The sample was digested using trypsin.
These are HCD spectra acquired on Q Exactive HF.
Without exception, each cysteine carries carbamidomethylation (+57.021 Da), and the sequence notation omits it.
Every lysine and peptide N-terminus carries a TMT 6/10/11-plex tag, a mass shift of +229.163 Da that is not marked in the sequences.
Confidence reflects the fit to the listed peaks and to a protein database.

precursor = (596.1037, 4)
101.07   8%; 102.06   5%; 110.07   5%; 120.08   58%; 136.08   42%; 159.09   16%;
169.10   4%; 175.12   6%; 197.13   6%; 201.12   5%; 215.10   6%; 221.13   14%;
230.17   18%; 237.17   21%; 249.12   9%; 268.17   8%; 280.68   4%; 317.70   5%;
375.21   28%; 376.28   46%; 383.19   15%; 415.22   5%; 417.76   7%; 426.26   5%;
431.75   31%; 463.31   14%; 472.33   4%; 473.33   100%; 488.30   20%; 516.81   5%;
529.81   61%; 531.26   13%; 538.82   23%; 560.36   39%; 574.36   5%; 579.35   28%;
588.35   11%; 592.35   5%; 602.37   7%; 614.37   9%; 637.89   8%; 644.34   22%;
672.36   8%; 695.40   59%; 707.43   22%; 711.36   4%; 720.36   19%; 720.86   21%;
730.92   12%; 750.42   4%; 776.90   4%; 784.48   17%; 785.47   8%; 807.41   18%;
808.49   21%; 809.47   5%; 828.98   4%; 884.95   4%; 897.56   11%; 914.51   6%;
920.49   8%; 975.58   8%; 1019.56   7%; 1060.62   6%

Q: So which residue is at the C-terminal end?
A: Lysine, K.

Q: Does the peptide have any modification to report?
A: No, none.

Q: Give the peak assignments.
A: y1 at 376.28 | y2 at 473.33 | y2 2+ at 237.17 | y3 at 560.36 | y3 2+ at 280.68 | y4 at 707.43 | y5 at 808.49 | b4 2+ at 317.70 | b5 2+ at 375.21 | b6 2+ at 431.75 | b7 at 975.58 | b7 2+ at 488.30 | b8 2+ at 538.82 | b9 2+ at 588.35 | b10 2+ at 637.89 | b11 2+ at 695.40 | b12 2+ at 730.92 | b8-H2O 2+ at 529.81 | b9-H2O 2+ at 579.35 | b14-H2O 2+ at 828.98 | internal TV at 201.12 | internal VD at 215.10 | internal TF-CO at 221.13 | internal TF at 249.12 | internal TVVD at 415.22 | Imm-H at 110.07 | Imm-F at 120.08 | tag ion at 230.17

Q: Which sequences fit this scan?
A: LGPHDLITVVDAITFSPK
Confidence: firm